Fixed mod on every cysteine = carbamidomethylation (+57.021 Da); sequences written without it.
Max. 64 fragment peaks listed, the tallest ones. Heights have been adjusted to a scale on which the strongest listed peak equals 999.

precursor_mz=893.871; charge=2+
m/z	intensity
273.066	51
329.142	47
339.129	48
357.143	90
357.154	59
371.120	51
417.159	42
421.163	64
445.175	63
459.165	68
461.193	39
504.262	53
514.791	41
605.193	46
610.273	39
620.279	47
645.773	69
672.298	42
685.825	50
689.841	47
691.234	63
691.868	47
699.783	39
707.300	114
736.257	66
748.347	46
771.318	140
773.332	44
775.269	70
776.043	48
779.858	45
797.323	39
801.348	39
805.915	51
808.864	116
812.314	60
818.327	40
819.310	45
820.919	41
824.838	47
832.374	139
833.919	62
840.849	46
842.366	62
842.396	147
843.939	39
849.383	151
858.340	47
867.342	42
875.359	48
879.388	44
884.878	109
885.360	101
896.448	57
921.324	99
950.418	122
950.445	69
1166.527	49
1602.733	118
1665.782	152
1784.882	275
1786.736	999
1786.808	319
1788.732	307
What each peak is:
ion	m/z
y4	504.26
y6 +ED	748.35
y7 +T	849.38
y8 +T	950.42
y13²⁺	771.32
b7	736.26
b4-H2O	357.14
b8-H2O	819.31
b9-NH3	921.32
p-H2O²⁺	884.88
p-NH3²⁺	885.36
p	1786.74
Sequence: GSTESCNTTTEDEDLK (90%)
Formula: C68H111N19O35S; Calculated monoisotopic mass: 1785.7211 Da; Matched intensity: 34%; Protein match: Calcium/calmodulin-dependent protein kinase type II subunit gamma (Camk2g, Q923T9); Location: 380-395; Observed mass: 1785.727 Da; Stretches of unproven order: G1-T3, E4-N7, E11-D12, E13-K16

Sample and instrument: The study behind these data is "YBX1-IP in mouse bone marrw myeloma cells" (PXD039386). The sample under study is from Mus musculus. Cell lysis, YBX1 immunoprecipitation, SDS-PAGE, in-gel reduction (DTT), alkylation (iodoacetamide) and trypsin digestion, peptide extraction with acetonitrile/formic acid; LC-MS/MS on Q Exactive HF. The sample: material: bone marrow myeloma cells; treatment: immunoprecipitation with anti-YBX1 antibody; extract: YBX1 immunoprecipitate, in-gel trypsin digest. Enzyme: trypsin. Spectra from Q Exactive HF, fragmentation method CID.